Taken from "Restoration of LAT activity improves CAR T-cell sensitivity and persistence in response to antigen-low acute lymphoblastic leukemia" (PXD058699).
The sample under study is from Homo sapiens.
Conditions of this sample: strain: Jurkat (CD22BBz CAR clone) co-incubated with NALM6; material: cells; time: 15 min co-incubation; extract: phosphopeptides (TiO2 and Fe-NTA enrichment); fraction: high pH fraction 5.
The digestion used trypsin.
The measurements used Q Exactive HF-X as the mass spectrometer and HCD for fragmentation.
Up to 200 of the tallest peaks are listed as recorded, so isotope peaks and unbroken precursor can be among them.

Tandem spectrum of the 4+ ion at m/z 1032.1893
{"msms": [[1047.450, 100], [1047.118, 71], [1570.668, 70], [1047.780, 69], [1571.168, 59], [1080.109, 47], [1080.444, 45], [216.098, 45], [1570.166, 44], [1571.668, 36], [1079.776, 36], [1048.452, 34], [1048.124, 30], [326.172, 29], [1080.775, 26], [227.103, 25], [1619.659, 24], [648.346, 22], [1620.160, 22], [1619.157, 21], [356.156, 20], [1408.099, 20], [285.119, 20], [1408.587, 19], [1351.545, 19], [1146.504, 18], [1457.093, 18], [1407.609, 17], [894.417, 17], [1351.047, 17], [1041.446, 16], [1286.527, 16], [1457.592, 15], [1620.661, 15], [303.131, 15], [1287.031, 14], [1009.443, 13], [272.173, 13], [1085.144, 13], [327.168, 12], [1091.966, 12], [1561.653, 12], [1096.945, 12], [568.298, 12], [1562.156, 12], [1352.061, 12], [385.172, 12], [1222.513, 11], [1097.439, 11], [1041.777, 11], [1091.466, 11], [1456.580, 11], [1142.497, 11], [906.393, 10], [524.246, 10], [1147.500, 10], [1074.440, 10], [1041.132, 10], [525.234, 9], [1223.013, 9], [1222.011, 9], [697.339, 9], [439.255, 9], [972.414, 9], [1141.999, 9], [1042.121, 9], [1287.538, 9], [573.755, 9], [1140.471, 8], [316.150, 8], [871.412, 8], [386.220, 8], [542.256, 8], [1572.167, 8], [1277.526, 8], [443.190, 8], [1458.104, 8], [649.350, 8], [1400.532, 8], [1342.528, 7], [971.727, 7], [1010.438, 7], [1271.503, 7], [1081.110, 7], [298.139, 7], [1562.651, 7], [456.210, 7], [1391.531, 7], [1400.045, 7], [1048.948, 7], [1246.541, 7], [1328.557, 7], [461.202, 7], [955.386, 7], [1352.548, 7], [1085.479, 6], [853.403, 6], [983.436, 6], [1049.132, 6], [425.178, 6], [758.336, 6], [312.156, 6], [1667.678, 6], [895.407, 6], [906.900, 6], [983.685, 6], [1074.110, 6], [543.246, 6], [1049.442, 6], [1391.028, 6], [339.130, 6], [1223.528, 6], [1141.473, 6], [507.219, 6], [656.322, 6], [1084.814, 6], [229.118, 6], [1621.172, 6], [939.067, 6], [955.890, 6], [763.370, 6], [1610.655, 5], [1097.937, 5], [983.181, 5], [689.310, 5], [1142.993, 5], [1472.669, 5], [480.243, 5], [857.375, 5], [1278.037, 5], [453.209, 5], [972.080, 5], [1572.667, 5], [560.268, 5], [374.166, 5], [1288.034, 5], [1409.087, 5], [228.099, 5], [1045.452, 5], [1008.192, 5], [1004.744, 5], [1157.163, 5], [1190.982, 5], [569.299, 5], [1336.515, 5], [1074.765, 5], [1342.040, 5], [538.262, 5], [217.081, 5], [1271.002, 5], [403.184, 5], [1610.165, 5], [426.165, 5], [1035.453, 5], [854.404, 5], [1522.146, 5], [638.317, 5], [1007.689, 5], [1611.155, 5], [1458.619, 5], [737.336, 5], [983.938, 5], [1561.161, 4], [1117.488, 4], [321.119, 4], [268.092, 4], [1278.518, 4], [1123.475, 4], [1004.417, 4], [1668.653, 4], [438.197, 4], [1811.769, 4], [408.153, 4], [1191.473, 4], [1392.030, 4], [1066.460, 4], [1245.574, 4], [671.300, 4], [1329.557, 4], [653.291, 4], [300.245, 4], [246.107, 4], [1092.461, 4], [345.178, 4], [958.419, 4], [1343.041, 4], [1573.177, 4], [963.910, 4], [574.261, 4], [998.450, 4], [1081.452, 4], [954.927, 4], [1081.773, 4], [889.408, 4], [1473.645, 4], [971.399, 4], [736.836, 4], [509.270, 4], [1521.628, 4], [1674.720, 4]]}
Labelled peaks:
ion	m/z
y2	272.173
y3	386.220
y5	648.346
y6	763.370
y7	894.417
y8	1009.443
y9	1146.504
y9++	573.755
y10	1245.574
y16++	955.386
y19++	1096.945
y20++	1140.471
y21++	1190.982
y22++	1271.002
y24++	1400.045
y25++	1456.580
y25+++	971.399
y26+++	1004.417
y28++	1619.157
y28+++	1079.776
y29+++	1117.488
y36++++	1010.438
b2	216.098
b3	303.131
b4	374.166
b5	461.202
b6	560.268
b7	689.310
y13-H3PO4	1472.669
y13-H3PO4++	736.836
y14-H2O	1667.678
y14-NH3	1668.653
y15-H3PO4	1674.720
y16-H3PO4	1811.769
y16-H3PO4++	906.393
y17-H3PO4++	963.910
y20-H3PO4++	1091.466
y21-H3PO4++	1141.999
y22-H3PO4++	1222.011
y23-H3PO4++	1286.527
y24-H3PO4++	1351.047
y24-H2O++	1391.028
y25-H3PO4++	1407.609
y27-H3PO4++	1521.628
y27-H2O++	1561.653
y28-H3PO4++	1570.166
y28-H2O++	1610.165
b3-H2O	285.119
b4-H2O	356.156
b5-H2O	443.190
b6-H2O	542.256
b6-NH3	543.246
b7-H2O	671.300
b8-H2O	758.336
b9-H2O	871.412
precursor-H3PO4++++	1007.689
internal ES	217.081
internal PE	227.103
internal SAS-H2O	228.099
internal VE	229.118
internal SAS	246.107
internal SVE-H2O	298.139
internal SVE	316.150
internal PEV	326.172
internal SASV	345.178
internal SVES	403.184
internal IPEV	439.255
internal PEVLE	568.298
internal PEVLEE	697.339
internal PEVLE iso1	569.299
y9++ iso1	574.261
y5 iso1	649.350
y13-H3PO4++ iso1	737.336
y16-H3PO4++ iso1	906.900
y16++ iso1	955.890
y25+++ iso1	971.727
y26+++ iso1	1004.744
y28+++ iso1	1080.109
y28+++ iso2	1080.444
y28+++ iso3	1080.775
y20-H3PO4++ iso1	1091.966
y20-H3PO4++ iso2	1092.461
y19++ iso1	1097.439
y19++ iso2	1097.937
y21-H3PO4++ iso1	1142.497
y21-H3PO4++ iso2	1142.993
y9 iso1	1147.500
y22-H3PO4++ iso1	1222.513
y22-H3PO4++ iso2	1223.013
y22++ iso1	1271.503
y23-H3PO4++ iso1	1287.031
y23-H3PO4++ iso2	1287.538
y23-H3PO4++ iso3	1288.034
y24-H3PO4++ iso1	1351.545
y24-H2O++ iso1	1391.531
y24-H2O++ iso2	1392.030
y25-H3PO4++ iso1	1408.099
y25++ iso1	1457.093
y25++ iso2	1457.592
y25++ iso3	1458.104
y27-H2O++ iso1	1562.156
y27-H2O++ iso2	1562.651
y28-H3PO4++ iso1	1570.668
y28-H3PO4++ iso2	1571.168
y28-H3PO4++ iso3	1571.668
y28-H2O++ iso1	1610.655
y28-H2O++ iso2	1611.155
y28++ iso1	1619.659
y28++ iso2	1620.160
y28++ iso3	1620.661
Candidate sequences:
* SQSASVESIPEVLEEC[+57.0215]TSPADHSDS[+79.9663]ASVHDMDYVNPR - 45%
* SQSASVESIPEVLEEC[+57.0215]TSPADHSDSAS[+79.9663]VHDMDYVNPR - 35%
* SQSASVESIPEVLEEC[+57.0215]TSPADHS[+79.9663]DSASVHDMDYVNPR - 15%
Positional isomers that this scan does not fully resolve.
Measured neutral mass: 4124.728 Da